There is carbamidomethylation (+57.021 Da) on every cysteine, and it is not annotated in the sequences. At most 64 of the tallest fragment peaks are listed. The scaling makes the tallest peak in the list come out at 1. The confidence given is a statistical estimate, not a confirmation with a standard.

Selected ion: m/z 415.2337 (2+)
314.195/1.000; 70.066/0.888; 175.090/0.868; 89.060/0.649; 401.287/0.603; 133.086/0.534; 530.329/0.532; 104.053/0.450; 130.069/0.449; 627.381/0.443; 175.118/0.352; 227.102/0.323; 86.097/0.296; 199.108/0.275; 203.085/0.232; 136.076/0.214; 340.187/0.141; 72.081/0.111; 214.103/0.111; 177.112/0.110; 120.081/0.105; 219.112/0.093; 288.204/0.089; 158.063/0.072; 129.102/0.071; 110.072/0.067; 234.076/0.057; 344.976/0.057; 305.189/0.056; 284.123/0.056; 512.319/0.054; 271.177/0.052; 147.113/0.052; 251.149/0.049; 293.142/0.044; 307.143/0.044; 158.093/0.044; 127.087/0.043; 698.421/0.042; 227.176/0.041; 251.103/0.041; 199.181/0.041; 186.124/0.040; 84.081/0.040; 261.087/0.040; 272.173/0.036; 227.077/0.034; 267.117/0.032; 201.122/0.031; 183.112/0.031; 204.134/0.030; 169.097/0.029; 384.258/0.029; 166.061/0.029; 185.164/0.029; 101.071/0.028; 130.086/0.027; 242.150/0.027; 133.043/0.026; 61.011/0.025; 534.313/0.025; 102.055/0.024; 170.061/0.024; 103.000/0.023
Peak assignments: 175.118 [y1], 288.204 [y2], 401.287 [y3], 530.329 [y4], 627.381 [y5], 314.195 [y5^2], 698.421 [y6], 203.085 [b2], 158.093 [y1-NH3], 271.177 [y2-NH3], 384.258 [y3-NH3], 512.319 [y4-H2O], 305.189 [y5-H2O^2], 175.090 [a2], 169.097 [internal-AP], 199.108 [internal-PE-CO], 199.181 [internal-LL-CO], 227.102 [internal-PE], 227.176 [internal-LL], 340.187 [internal-PEL], 70.066 [imm P], 86.097 [imm L/I], 102.055 [imm E], 104.053 [imm M]
Potential peptides: {"MAPELLR": "likely, 75%", "other": "unlikely, 25%"}

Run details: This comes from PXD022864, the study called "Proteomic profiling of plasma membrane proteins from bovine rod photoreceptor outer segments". The study's record names Bos taurus and Mus musculus. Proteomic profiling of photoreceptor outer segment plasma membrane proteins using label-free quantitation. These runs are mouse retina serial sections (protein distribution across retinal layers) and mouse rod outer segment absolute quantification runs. Sample details: material: retina serial section; section number: 2. The proteins were cleaved with trypsin. Instrument: Q Exactive HF; fragmentation: HCD.